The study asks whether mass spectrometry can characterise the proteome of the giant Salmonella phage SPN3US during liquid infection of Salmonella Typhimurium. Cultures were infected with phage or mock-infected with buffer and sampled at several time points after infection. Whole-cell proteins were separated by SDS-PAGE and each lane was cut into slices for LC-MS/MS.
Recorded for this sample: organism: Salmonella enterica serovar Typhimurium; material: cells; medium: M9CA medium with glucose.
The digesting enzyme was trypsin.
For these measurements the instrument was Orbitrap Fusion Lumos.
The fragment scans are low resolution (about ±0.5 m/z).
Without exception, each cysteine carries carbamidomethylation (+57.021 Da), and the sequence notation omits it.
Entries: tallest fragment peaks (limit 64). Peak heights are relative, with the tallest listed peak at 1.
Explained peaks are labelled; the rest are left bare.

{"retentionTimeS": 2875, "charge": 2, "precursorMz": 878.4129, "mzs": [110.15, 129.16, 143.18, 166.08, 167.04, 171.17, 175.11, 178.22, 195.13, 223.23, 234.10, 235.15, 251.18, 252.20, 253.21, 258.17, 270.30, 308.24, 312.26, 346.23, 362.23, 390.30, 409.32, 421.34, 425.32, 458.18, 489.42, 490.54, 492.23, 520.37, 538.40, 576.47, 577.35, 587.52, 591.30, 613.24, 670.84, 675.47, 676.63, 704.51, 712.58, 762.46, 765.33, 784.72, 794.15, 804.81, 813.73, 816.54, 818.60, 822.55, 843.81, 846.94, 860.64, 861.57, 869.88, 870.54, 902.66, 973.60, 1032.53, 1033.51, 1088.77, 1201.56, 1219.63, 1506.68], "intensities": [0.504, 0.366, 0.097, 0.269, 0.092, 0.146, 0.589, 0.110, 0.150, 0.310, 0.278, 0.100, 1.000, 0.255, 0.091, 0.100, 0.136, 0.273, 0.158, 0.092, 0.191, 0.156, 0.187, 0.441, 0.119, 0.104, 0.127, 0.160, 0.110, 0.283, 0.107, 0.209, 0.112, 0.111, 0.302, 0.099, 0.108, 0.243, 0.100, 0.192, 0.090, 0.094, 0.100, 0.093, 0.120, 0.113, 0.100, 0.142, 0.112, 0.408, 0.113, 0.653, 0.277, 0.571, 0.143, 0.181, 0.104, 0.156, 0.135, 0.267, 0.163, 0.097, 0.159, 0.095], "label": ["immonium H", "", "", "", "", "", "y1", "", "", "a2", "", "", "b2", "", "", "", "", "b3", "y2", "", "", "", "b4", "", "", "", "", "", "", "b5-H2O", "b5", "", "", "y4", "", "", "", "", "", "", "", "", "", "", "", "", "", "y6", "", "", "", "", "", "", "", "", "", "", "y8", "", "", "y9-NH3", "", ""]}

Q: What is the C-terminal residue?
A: Arginine [R].

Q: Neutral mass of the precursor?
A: Applying (m/z − 1.00728) × 2 yields 1754.811 Da.

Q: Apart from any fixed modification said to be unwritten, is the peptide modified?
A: No reportable modification.

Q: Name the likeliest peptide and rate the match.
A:
1. LHGTEWSETQQFHR	99%